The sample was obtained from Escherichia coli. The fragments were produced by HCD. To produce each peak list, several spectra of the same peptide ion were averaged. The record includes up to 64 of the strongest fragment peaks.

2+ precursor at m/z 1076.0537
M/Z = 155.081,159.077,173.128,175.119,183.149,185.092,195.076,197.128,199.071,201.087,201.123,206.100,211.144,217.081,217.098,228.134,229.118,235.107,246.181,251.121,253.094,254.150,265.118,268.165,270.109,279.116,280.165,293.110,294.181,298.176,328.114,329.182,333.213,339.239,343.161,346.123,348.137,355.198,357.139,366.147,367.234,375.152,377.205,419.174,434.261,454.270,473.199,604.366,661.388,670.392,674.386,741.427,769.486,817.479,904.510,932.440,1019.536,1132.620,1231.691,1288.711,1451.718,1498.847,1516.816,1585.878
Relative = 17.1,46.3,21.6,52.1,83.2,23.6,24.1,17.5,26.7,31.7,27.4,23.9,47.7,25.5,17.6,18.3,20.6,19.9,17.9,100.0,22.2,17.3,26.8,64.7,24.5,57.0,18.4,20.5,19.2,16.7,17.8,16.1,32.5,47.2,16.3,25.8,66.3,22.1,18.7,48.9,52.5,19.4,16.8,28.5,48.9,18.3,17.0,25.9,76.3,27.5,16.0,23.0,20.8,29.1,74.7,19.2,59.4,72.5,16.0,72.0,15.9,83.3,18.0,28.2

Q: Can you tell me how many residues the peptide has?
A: 22 residues.

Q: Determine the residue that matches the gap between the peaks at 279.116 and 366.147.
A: The distance between the peaks is 87.031, which fits the residue mass of serine (S), 87.032.

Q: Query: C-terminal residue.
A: Lysine [K].

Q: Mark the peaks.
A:
- y2 +VK, 246.181
- y3 +S, 333.213
- y4 +T, 434.261
- y6 +GL, 604.366
- y7 +G, 661.388
- y9 +GV, 817.479
- y10 +S, 904.510
- y11 +D, 1019.536
- y12 +I, 1132.620
- y13 +V, 1231.691
- y14 +G, 1288.711
- y16 +PI, 1498.847
- y17 +S, 1585.878
- b2 +MF, 279.116
- b3 +S, 366.147
- b3-H2O, 348.137
- b4-H2O, 419.174
- a2, 251.121
- int SA, 159.077
- int PI-CO, 183.149
- int SP, 185.092
- int ES-H2O, 199.071
- int AE, 201.087
- int ID-CO, 201.123
- int PI, 211.144
- int ES, 217.081
- int FS-H2O, 217.098
- int GGL, 228.134
- int ID, 229.118
- int FS, 235.107
- int PIG, 268.165
- int SPI-H2O, 280.165
- int SPI, 298.176
- int GGLT, 329.182
- int SPIG, 355.198
- int PIGV, 367.234
- int SAES, 375.152

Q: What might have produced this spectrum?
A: MFSAESPIGVIDSGVGGLTSVK
ID confidence: near certain

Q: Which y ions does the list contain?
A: y2, y3, y4, y6, y7, y9, y10, y11, y12, y13, y14, y16 and y17.

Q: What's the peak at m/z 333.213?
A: The signal at m/z 333.213 is annotated y3: the last 3 residues (SVK), charge 1+.

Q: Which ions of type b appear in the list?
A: b2 and b3.